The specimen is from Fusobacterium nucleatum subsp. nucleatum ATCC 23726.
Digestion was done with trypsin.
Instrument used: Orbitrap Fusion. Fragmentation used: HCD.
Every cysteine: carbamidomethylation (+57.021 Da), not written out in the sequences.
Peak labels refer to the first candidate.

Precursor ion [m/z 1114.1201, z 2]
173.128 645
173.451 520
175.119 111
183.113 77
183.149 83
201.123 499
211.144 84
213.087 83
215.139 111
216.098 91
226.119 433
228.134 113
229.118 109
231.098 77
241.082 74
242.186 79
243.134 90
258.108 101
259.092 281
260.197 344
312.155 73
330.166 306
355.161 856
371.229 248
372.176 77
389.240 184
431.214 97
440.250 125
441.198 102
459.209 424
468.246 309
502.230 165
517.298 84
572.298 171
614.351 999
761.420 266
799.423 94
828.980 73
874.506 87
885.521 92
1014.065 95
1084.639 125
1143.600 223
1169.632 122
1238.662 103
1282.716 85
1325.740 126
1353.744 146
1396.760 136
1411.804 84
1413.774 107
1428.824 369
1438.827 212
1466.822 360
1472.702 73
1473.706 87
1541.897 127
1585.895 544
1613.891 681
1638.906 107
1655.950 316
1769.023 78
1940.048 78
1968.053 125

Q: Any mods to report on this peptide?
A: No, nothing to report.

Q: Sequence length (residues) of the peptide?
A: The peptide is 19 residues long.

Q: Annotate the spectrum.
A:
260.197 y2 +IK
389.240 y3 +E
517.298 y4 +Q
614.351 y5 +P
761.420 y6 +F
874.506 y7 +L
1084.639 y9 +PI
1428.824 y12 +STR
1541.897 y13 +L
1655.950 y14 +N
1769.023 y15 +I
1014.065 y17++ +EE
201.123 b2 +TV
330.166 b3 +E
459.209 b4 +E
572.298 b5 +I
799.423 b7 +NL
1143.600 b10 +STR
1353.744 b12 +PI
1466.822 b13 +L
1613.891 b14 +F
1968.053 b17 +PQE
242.186 y2-H2O
371.229 y3-H2O
1411.804 y12-NH3
183.113 b2-H2O
312.155 b3-H2O
441.198 b4-H2O
173.128 a2
431.214 a4
1325.740 a12
1438.827 a13
1585.895 a14
1940.048 a17
183.149 int PI-CO
211.144 int PI
215.139 int EI-CO
226.119 int PQ
228.134 int IN
229.118 int VE
231.098 int EE-CO
241.082 int EE-H2O
243.134 int EI
258.108 int QE
259.092 int EE
355.161 int PQE
372.176 int EEI
468.246 int PQEI
502.230 int FPQE

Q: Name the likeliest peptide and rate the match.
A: TVEEINLSTRPILFPQEIK
Assignment confidence: 99%

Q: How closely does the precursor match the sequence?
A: The computed m/z is 1114.1203; the error is therefore -0.2 ppm.

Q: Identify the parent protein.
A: Uncharacterized protein (HMPREF0397_0366, D5RAY1), residues 121 to 139.

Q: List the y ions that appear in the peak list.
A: y2, y3, y4, y5, y6, y7, y9, y12, y13, y14, y15 and y17.

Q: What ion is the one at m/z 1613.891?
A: m/z 1613.891, ion b14, the first 14 residues (TVEEINLSTRPILF), charge 1+.